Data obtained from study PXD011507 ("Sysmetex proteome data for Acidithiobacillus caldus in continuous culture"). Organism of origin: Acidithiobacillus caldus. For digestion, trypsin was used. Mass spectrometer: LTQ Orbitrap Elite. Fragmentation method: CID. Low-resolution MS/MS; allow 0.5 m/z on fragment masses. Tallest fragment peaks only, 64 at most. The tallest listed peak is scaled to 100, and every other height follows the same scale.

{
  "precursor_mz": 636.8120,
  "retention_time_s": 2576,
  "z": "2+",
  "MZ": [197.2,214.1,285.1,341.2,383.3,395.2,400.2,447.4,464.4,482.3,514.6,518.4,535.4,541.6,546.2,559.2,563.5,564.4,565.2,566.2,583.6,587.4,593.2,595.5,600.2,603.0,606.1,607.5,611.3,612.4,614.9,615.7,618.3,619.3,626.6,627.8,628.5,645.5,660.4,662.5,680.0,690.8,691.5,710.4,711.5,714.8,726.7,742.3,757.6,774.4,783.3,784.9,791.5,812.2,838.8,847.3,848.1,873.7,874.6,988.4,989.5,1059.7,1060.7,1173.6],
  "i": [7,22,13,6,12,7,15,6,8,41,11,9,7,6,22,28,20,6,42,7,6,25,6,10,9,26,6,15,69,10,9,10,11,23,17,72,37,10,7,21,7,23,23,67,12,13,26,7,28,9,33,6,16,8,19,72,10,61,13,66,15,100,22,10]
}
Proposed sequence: VNADYVESFTK
Conf.: high, 99%
Mods: none | Formula: C57H85N13O20 | Monoisotopic mass: 1271.6034 Da | Mass error: +4.8 ppm | Bond coverage: 8 of 10 | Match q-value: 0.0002 | Precursor neutral mass: 1271.609 Da | Order taken from the database: F9-K11
Assigned peaks: y3 at 395.2; y4 at 482.3; y5 at 611.3; y6 at 710.4; y7 at 873.7; y8 at 988.4; y9 at 1059.7; y10 at 1173.6; y10(2+) at 587.4; b2 at 214.1; b3 at 285.1; b4 at 400.2; b7 at 791.5; y5-H2O at 593.2; b2-NH3 at 197.2; b4-NH3 at 383.3; b5-NH3 at 546.2; b6-NH3 at 645.5; b7-NH3 at 774.4; a5 at 535.4; p-H2O(2+) at 627.8; y5+i at 612.4; y6+i at 711.5; y7+i at 874.6; y8+i at 989.5; y9+i at 1060.7